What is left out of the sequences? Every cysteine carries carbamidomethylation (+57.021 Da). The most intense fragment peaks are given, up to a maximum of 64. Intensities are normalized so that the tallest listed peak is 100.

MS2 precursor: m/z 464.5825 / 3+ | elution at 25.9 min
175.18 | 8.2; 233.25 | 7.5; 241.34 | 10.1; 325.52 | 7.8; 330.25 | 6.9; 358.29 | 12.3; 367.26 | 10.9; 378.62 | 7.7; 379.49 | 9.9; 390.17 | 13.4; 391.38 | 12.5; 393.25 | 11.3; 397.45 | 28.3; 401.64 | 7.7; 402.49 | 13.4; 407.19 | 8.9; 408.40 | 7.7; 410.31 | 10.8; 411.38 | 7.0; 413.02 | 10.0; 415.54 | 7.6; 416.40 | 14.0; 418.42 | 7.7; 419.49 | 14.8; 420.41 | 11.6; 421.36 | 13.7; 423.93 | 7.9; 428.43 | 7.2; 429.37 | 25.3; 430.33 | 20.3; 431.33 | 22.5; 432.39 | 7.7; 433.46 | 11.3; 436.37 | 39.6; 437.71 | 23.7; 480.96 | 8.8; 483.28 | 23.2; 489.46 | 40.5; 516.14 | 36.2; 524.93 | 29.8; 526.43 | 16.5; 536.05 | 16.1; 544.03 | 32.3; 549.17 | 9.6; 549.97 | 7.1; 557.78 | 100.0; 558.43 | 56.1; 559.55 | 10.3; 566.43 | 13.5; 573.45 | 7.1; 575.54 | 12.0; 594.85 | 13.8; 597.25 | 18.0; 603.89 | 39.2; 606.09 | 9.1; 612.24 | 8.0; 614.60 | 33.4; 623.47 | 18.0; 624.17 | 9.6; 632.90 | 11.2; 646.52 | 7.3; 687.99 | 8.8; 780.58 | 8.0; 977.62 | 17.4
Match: QGGTRPPTAEHLK
Estimated confidence: 99%
Mods: none
Molecular formula: C59H98N20O19
Mass error: -4.3 ppm
Intensity explained: 31%
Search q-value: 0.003
Taxon: Drosophila melanogaster
Measured neutral mass: 1390.726 Da
Fragment matches: b11-H2O²⁺ at 557.78 | b10-H2O²⁺ at 489.46 | y11²⁺ at 603.89 | b12-H2O²⁺ at 614.60 | y9²⁺ at 524.93 | b5-NH3 at 483.28 | b6 or y5 at 597.25 | b12²⁺ or y12-H2O²⁺ at 623.47 | y4 at 526.43 | y10²⁺ at 575.54

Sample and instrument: Sample from Drosophila melanogaster. tagged TIM or PER with kinases, plus PRL-1 or PRL-1 dsRNA. Conditions of this sample: strain: S2; material: cells, immunoprecipitated gel band. Digest: trypsin. Fragmentation: CID; instrument: LTQ Orbitrap Elite. Fragment m/z values are accurate only to about 0.5.